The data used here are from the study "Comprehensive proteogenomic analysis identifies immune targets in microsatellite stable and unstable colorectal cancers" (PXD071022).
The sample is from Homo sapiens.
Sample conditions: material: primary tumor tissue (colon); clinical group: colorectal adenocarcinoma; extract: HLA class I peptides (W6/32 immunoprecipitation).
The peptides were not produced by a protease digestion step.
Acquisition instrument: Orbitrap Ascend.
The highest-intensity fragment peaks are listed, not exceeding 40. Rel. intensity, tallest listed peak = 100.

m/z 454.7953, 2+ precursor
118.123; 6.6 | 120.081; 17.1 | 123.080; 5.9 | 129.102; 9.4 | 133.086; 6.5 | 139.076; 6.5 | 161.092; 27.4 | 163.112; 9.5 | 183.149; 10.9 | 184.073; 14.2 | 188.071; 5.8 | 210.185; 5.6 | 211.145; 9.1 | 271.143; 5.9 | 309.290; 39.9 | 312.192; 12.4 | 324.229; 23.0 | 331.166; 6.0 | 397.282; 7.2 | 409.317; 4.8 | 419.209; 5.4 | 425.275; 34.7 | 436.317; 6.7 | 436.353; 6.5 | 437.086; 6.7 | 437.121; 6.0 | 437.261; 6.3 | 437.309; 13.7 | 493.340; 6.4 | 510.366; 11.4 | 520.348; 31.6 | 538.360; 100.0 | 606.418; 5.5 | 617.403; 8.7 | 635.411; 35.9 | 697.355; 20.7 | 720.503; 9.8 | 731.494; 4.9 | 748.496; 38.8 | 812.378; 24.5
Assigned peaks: y2 at 161.092, b3 at 312.192, PII internal at 324.229, a4 at 397.282, b4 at 425.275, PIII internal at 437.309, a5 at 510.366, b5-H2O at 520.348, b5 at 538.360, a7 at 720.503, b7 at 748.496
Call: TPIIIIPAA [possible, 40%] / IPLTLLPAA [unlikely, 25%] / other [unlikely, 35%]
The evidence is split between these peptides.
Observed mass: 907.576 Da